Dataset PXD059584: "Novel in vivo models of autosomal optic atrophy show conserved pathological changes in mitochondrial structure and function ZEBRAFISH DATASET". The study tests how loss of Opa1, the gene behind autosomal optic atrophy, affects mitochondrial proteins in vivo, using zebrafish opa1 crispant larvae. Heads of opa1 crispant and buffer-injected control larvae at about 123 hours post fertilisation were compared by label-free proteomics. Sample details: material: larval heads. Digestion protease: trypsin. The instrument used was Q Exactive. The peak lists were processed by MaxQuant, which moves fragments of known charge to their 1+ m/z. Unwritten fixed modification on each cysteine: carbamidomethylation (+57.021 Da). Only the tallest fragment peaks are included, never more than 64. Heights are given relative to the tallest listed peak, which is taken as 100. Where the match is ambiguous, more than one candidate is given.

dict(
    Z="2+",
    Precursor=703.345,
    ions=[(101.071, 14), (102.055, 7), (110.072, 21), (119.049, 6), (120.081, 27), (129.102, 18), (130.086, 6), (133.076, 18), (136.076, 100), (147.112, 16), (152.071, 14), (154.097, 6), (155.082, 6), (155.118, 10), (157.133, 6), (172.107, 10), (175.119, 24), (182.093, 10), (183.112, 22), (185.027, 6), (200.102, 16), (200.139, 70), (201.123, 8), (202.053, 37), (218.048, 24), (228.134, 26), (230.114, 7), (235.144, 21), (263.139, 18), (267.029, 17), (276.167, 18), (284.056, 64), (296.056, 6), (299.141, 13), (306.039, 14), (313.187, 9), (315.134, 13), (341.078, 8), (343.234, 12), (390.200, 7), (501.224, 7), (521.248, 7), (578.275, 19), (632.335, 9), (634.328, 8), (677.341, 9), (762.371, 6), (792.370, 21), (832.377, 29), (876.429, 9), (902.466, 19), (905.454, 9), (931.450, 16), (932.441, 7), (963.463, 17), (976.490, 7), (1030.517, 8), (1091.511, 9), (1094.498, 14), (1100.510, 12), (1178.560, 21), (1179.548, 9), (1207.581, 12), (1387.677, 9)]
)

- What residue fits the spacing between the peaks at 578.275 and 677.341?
  The residue mass of valine (V) is 99.068, which matches the gap of 99.066.

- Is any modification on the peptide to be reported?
  The answer is no.

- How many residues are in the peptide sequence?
  Number of residues: 13.

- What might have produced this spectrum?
    NLSDAIDVSTNEK, probability 99%

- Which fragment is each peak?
  147.112	y1
390.200	y3
578.275	y5
677.341	y6
792.370	y7
905.454	y8
976.490	y9
1091.511	y10
1178.560	y11
228.134	b2
501.224	b5
129.102	y1-H2O
130.086	y1-NH3
200.139	a2
102.055	Imm-E

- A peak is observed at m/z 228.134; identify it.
  The ion b2 accounts for m/z 228.134: the first 2 residues (NL), charge 1+.